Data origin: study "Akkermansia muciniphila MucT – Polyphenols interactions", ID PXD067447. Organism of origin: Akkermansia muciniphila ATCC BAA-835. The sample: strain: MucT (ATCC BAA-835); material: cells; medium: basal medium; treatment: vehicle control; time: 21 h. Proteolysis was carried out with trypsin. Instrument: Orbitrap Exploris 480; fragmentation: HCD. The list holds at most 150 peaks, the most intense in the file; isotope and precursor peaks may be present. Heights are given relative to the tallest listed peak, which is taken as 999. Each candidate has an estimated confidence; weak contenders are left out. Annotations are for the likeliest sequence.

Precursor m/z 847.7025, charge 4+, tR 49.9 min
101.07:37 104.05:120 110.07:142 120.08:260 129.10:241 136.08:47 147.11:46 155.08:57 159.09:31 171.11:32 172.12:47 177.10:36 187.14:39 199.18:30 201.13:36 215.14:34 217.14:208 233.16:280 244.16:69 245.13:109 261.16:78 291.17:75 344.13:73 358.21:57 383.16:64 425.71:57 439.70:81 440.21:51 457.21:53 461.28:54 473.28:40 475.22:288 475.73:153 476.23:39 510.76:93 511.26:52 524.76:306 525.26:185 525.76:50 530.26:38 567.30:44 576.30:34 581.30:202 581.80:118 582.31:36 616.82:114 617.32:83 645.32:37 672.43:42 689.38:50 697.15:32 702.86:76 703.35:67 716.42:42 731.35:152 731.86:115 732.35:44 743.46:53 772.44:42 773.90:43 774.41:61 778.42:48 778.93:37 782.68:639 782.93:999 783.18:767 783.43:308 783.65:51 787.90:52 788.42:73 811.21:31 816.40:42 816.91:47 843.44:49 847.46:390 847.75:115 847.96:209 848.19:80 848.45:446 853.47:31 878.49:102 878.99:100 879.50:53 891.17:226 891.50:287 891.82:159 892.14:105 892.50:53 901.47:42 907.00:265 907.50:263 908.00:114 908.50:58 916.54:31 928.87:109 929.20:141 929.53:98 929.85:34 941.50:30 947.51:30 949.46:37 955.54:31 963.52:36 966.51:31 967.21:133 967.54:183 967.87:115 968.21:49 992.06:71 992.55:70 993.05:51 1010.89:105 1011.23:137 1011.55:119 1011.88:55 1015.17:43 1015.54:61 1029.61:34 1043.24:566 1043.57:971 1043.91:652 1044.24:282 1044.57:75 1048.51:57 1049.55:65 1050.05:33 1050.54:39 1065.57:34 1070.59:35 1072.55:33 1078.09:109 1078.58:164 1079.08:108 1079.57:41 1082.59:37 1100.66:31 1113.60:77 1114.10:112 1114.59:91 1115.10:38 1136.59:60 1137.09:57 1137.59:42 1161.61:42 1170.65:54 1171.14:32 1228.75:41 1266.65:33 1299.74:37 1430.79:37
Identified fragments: 147.11 = y(1) +K | 291.17 = y(3) +SG | 461.28 = y(5) +AV | 576.30 = y(6) +D | 689.38 = y(7) +L | 916.54 = y(9) +KV | 1029.61 = y(10) +L | 1100.66 = y(11) +A | 1228.75 = y(12) +Q | 1299.74 = y(13) +A | 1430.79 = y(14) +M | 878.49 = y(17)^2 +PEV | 907.00 = y(18)^2 +G | 992.06 = y(20)^2 +GI | 1049.55 = y(21)^2 +D | 1078.09 = y(22)^2 +G | 1113.60 = y(23)^2 +A | 383.16 = b(6)^2 | 439.70 = b(7)^2 +I | 949.46 = b(8) +A | 475.22 = b(8)^2 | 1048.51 = b(9) +V | 524.76 = b(9)^2 | 581.30 = b(10)^2 +L | 616.82 = b(11)^2 +A | 645.32 = b(12)^2 +G | 702.86 = b(13)^2 +D | 731.35 = b(14)^2 +G | 787.90 = b(15)^2 +I | 816.40 = b(16)^2 +G | 129.10 = y(1)-H2O | 1161.61 = y(24)-NH3^2 | 457.21 = int PEVM | 101.07 = Q immonium | 104.05 = M immonium | 110.07 = H immonium | 440.21 = b(7)^2 M+1 | 475.73 = b(8)^2 M+1 | 476.23 = b(8)^2 M+2 | 525.26 = b(9)^2 M+1 | 525.76 = b(9)^2 M+2 | 581.80 = b(10)^2 M+1 | 582.31 = b(10)^2 M+2 | 617.32 = b(11)^2 M+1 | 703.35 = b(13)^2 M+1 | 731.86 = b(14)^2 M+1 | 732.35 = b(14)^2 M+2 | 907.50 = y(18)^2 M+1 | 908.00 = y(18)^2 M+2 | 908.50 = y(18)^2 M+3 | 1050.05 = y(21)^2 M+1 | 1114.10 = y(23)^2 M+1 | 1114.59 = y(23)^2 M+2 | 1115.10 = y(23)^2 M+3
Top hit: SEHHHHIAVLAGDGIGPEVMAQALKVLDAVSGK selected as M+1
Probability: 90%
Formula: C148H240N44O45S
Measured neutral mass: 3386.781 Da (M+1 peak)
Residues the ladder does not order: S1-H6, P17-V19, K25-V26, A29-V30, S31-G32